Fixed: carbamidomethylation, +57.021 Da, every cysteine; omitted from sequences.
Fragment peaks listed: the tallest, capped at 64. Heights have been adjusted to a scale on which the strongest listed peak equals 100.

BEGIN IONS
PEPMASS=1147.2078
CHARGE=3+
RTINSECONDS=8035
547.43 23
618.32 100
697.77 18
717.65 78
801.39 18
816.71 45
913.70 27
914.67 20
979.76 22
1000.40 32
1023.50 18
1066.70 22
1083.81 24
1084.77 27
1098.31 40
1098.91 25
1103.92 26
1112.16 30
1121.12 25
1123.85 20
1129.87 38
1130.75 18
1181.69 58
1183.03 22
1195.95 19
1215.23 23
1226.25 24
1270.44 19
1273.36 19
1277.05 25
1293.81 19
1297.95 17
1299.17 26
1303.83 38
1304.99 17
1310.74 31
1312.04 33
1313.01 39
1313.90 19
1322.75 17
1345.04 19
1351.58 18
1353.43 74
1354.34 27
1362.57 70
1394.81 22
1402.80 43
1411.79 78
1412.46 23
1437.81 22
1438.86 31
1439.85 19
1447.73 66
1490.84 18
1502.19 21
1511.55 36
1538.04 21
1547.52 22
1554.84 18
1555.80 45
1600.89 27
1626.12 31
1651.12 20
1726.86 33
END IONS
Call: VDLDTHAITDQIDYLTADEEDSYVVAQANSK, probability 99%
Modifications: none
Monoisotopic mass: 3438.5951 Da
Error: +1.9 ppm
Backbone bonds with an ion: 15 of 30
Protein match: DNA-directed RNA polymerase subunit beta (rpoB, A6QEJ4)
Observed mass: 3438.602 Da
Stretches of unproven order: V1-A7, I8-I12, T16-A17, D18-E19, A28-K31
Matched peaks: 547.43 y5 | 618.32 y6 | 717.65 y7 | 816.71 y8 | 979.76 y9 | 1066.70 y10 | 1181.69 y11 | 1310.74 y12 | 1554.84 y14 | 1726.86 y16 | 1345.04 y24(2+) | 1322.75 b12 | 1437.81 b13 | 1600.89 b14 | 1313.01 b23(2+) | 1362.57 b24(2+) | 1411.79 b25(2+) | 1511.55 b27(2+) | 1293.81 y12-NH3 | 1121.12 b20-H2O(2+) | 1303.83 b23-H2O(2+) | 1353.43 b24-H2O(2+) | 1402.80 b25-H2O(2+) | 1538.04 b28-H2O(2+)

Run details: The sample analysed here came from Staphylococcus aureus subsp. aureus str. Newman. Conditions of this sample: strain: Newman; material: cells; medium: chemically defined medium without methionine; treatment: methionine addition after methionine deprivation; dose: 10 mM methionine; time: 240 min after methionine addition; method: Orbitrap Elite, label-free. The proteins underwent trypsin digestion. The method of fragmentation was CID. Fragments were measured at unit resolution, so match them within 0.5 m/z.